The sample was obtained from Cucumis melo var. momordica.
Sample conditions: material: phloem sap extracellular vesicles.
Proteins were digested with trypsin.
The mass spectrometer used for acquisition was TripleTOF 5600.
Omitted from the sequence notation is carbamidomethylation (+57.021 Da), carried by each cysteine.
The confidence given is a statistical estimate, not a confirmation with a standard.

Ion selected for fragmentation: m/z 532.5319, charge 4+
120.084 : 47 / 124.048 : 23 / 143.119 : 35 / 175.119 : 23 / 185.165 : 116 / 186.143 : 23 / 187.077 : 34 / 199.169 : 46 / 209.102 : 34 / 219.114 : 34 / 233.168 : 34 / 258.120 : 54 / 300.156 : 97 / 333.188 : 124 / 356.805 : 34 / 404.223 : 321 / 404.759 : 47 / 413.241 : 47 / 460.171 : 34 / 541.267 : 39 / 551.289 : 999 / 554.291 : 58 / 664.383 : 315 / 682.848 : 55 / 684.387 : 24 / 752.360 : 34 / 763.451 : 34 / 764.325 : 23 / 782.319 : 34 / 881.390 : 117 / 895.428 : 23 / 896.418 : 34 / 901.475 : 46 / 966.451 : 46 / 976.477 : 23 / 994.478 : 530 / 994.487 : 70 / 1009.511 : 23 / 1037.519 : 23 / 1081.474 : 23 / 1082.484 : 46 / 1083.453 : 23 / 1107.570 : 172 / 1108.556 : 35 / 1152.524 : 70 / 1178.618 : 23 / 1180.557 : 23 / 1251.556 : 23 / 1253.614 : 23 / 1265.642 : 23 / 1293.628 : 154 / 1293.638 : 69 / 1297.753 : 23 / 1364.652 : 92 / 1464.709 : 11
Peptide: VITDHGEELLADAVLFATGR
How sure: firm, 99%
Formula: C94H151N25O31
Error: -1.1 ppm
Cleavages seen: 12 of 19
Organism: Cucumis melo
Precursor neutral mass: 2126.098 Da
Fragment ions: 175.119 is y1, 185.165 is a2, 219.114 is int(FA), 300.156 is int(LAD), 333.188 is y3, 404.223 is y4, 413.241 is int(LLAD), 551.289 is y5, 554.291 is b10++, 664.383 is y6, 682.848 is b13++, 752.360 is b7, 763.451 is y7, 881.390 is b8, 976.477 is b9-H2O, 994.487 is b9, 1107.570 is b10, 1178.618 is b11, 1265.642 is a12, 1293.628 is b12, 1364.652 is b13